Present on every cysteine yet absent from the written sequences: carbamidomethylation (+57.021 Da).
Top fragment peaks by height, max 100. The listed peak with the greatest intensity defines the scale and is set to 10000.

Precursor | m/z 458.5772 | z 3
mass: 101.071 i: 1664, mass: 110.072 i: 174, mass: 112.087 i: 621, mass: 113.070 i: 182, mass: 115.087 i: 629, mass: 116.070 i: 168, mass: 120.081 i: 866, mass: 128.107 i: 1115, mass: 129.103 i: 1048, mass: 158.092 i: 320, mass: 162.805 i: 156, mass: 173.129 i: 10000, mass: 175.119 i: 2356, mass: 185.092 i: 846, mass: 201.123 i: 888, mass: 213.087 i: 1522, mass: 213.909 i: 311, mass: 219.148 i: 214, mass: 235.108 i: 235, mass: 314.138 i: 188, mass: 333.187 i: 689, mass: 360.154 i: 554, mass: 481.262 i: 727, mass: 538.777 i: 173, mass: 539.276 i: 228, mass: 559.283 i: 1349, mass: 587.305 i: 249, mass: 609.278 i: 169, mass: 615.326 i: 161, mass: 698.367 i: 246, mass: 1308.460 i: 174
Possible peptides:
* TVPDFVRPESAR - 0.99
Modifications: none
Molecular formula: C60H96N18O19
Explained intensity: 76%
Backbone bonds with an ion: 6 of 11
From protein: Methionine--tRNA ligase (metG, A0A147EYG1)
Residues: 187-198
Precursor neutral mass: 1372.710 Da
Order not fixed by the main ion series: T1-V2, F5-R7, P8-E9, S10-A11
Fragment assignments: 175.12 (y(1)+ +R), 333.19 (y(3)+ +SA), 559.28 (y(5)+ +PE), 481.26 (y(8)++ +FVR), 538.78 (y(9)++ +D), 587.31 (y(10)++ +P), 201.12 (b(2)+ +TV), 158.09 (y(1)-NH3+), 173.13 (a(2)+), 185.09 (int PD-CO), 213.09 (int PD), 360.15 (int PDF), 615.33 (int PDFVR), 112.09 (imm(R-NH3)), 120.08 (imm(F)), 539.28 (y(9)++ iso1)

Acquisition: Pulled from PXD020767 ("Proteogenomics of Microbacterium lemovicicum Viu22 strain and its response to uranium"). Source species: Microbacterium sp. LEw-1055. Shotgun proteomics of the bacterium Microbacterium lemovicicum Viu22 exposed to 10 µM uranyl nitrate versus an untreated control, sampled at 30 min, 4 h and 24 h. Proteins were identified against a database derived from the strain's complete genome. Experimental condition: strain: Viu22. Digest: trypsin. Note that the instrument was Q Exactive HF.